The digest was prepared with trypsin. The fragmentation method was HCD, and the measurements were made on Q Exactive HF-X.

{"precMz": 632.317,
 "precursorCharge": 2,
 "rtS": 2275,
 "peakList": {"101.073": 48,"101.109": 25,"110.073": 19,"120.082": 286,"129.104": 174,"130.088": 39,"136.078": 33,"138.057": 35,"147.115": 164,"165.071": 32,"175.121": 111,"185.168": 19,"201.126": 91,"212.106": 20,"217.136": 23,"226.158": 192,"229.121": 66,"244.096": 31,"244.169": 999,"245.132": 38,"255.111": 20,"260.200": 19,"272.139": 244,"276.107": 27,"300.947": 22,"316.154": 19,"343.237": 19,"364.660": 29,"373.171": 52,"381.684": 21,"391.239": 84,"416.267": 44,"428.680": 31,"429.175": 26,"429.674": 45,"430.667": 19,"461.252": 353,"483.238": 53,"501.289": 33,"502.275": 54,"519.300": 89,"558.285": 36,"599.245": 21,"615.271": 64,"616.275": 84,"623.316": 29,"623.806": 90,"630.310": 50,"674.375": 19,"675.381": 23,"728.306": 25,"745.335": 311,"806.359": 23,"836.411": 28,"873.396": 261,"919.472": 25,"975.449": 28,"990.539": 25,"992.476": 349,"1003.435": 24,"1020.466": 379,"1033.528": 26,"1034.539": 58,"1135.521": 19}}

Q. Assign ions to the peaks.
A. {"imm Q": 101.073, "imm K": 101.109, "imm F": 120.082, "y1-H2O": 129.104, "y1-NH3": 130.088, "y1": 147.115, "int. PN": 212.106, "int. FP-CO": 217.136, "y2-H2O": 226.158, "int. DQ": 244.096, "y2": 244.169, "int. FP": 245.132, "b2-NH3": 255.111, "b2": 272.139, "b6-NH3++": 364.660, "b6++": 373.171, "y3": 391.239, "b4": 483.238, "y4-H2O": 501.289, "y4-NH3": 502.275, "y4": 519.300, "parent-H2O++": 623.316, "parent-NH3++": 623.806, "b5": 630.310, "b6-NH3": 728.306, "b6": 745.335, "b7": 873.396, "a8": 992.476, "b8-NH3": 1003.435, "b8": 1020.466}

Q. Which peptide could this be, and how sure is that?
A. {"RDPNFDQFPK": "99%"}

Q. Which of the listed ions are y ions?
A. y1, y2, y3 and y4.

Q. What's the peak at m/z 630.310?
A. m/z 630.310 is due to b5, that is, the first 5 residues (RDPNF), charge 1+.